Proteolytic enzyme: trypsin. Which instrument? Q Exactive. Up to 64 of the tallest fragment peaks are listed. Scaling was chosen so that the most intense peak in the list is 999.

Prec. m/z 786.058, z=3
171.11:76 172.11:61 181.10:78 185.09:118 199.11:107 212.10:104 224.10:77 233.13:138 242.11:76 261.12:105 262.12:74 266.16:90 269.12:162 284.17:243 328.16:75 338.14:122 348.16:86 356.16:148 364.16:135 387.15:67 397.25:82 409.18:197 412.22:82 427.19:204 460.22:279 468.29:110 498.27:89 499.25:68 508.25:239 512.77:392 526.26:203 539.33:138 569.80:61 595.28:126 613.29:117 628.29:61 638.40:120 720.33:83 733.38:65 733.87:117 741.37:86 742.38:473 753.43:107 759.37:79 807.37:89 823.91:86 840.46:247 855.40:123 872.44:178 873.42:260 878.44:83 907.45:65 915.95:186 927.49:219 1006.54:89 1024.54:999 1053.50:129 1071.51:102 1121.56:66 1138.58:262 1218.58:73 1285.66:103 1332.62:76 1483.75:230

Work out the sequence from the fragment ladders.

The precursor, m/z 786.058 with charge state 3+, has neutral mass 2355.152 Da.

y series, C-terminal end first, starting from the mass of water plus a proton (19.018):
y2 284.17: +265.15 = a gap (could be H + K, in either order)
y3 397.25: +113.08 = L/I
y4 468.29: +71.04 = A
y5 539.33: +71.04 = A
y6 638.40: +99.07 = V
y7 753.43: +115.03 = D
y8 840.46: +87.03 = S
y9 927.49: +87.03 = S
y10 1024.54: +97.05 = P
y11 1138.58: +114.04 = N
y12 1285.66: +147.08 = F
y14 1483.75: +198.09 = a gap (could be P + T, in either order)
Remaining mass between the last y ion and MH+: 872.41 = a gap (residues unknown)

The b ladder begins at 1.007 (a proton) and is read from the N-terminus:
b? 212.10: +211.09 = a gap (could be N + P, in either order)
b? 269.12: +57.02 = G
b? 356.16: +87.04 = S
b? 427.19: +71.03 = A
b? 526.26: +99.07 = V
b? 613.29: +87.03 = S
b? 873.42: +260.13 = a gap (could be L/I + M(+15.99), or P + Y, in either order)
b? 1071.51: +198.09 = a gap (could be P + T, in either order)
b? 1218.58: +147.07 = F
b? 1332.62: +114.04 = N

Sequence with mass gaps: (211.09 Da)GSAVS(260.13 Da)(198.09 Da)FNPSSDVAAL(265.15 Da). I and L are not distinguished.

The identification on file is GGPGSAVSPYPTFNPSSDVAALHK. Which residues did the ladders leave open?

211.09 Da is GGP, whose residues add up to 211.096.
260.13 Da is PY, whose residues add up to 260.116.
198.09 Da is PT, whose residues add up to 198.100.
265.15 Da is HK, whose residues add up to 265.154.
Calculated mass 2355.150 Da; observed 2355.152 Da.

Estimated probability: 99%
Fragment matches: internal AV 171.11, internal PT-18 181.10, internal SP 185.09, internal PT 199.11, b3 212.10, internal PGS-18 224.10, internal PY-28 233.13, internal PGS 242.11, internal PY 261.12, internal FN 262.12, y2-18 266.16, b4 269.12, y2 284.17, a5 328.16, b5-18 338.14, internal SPY 348.16, b5 356.16, internal PSSD 387.15, y3 397.25, b6-18 409.18, y8-17^2+ 412.22, b6 427.19, internal PTFN 460.22, y4 468.29, a7 498.27, internal PGSAVS 499.25, b7-18 508.25, y10^2+ 512.77, b7 526.26, y5 539.33, y11^2+ 569.80, b8-18 595.28, b8 613.29, y6 638.40, internal PYPTFN 720.33, y14-18^2+ 733.38, y14-17^2+ 733.87, y14^2+ 742.38, y7 753.43, y15^2+ 823.91, y8 840.46, b10-18 855.40, y16^2+ 872.44, b10 873.42, y17-17^2+ 907.45, y17^2+ 915.95, y9 927.49, y10-18 1006.54, y10 1024.54, b12-18 1053.50, b12 1071.51, y22^2+ 1121.56, y11 1138.58, b13 1218.58, y12 1285.66, b14 1332.62, y14 1483.75